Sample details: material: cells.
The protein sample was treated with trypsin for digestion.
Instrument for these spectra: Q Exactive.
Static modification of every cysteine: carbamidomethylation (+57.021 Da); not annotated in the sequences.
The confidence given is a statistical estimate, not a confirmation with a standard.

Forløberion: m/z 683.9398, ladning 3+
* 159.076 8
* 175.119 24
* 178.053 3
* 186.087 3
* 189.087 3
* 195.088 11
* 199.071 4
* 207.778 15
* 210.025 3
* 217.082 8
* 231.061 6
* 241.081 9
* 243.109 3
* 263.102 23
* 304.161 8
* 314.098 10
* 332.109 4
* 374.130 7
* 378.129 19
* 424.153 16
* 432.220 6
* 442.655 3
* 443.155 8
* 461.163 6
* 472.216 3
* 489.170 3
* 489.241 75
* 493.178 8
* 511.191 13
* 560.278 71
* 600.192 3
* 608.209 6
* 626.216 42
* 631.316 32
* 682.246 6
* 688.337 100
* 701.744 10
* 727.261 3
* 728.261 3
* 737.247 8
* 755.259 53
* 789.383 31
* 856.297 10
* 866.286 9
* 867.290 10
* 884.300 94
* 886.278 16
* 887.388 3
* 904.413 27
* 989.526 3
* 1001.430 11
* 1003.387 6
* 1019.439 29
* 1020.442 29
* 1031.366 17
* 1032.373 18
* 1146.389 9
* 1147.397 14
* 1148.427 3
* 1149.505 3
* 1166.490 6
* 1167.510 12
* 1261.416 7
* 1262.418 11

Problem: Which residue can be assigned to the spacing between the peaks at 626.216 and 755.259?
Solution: For a gap of 129.043, the match is glutamate (E), with residue mass 129.043.

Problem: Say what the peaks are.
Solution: 688.337 y(7); 884.300 b(9); 489.241 y(4); 560.278 y(5); 755.259 b(8); 626.216 b(7); 631.316 y(6); 789.383 y(8); 1020.442 y(10) M+1; 1019.439 y(10); 904.413 y(9); 175.119 y(1); 263.102 internal FD; 378.129 b(8)²⁺; 1032.373 b(10) M+1; 1031.366 b(10); 424.153 b(5); 511.191 b(6); 1001.430 y(10)-H2O; 195.088 b(2); 314.098 internal SDE-H2O; 866.286 b(9)-H2O; 1146.389 b(11); 159.076 internal TG; 217.082 internal DT; 737.247 b(8)-H2O; 493.178 b(6)-H2O; 304.161 y(2); 1261.416 b(12); 1166.490 y(11); 608.209 b(7)-H2O; 432.220 y(3); 231.061 internal DD; 332.109 internal SDE; 199.071 internal DT-H2O; 189.087 internal DT-CO; 472.216 y(4)-NH3; 727.261 a(8); 186.087 internal GQ; 887.388 y(9)-NH3; 442.655 b(9)²⁺

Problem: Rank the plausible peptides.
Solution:
#1 HGGGDSDEEFDDTGAAGQER	99%

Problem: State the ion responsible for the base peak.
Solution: m/z 688.337 = y(7); the last 7 residues (GAAGQER), charge 1+.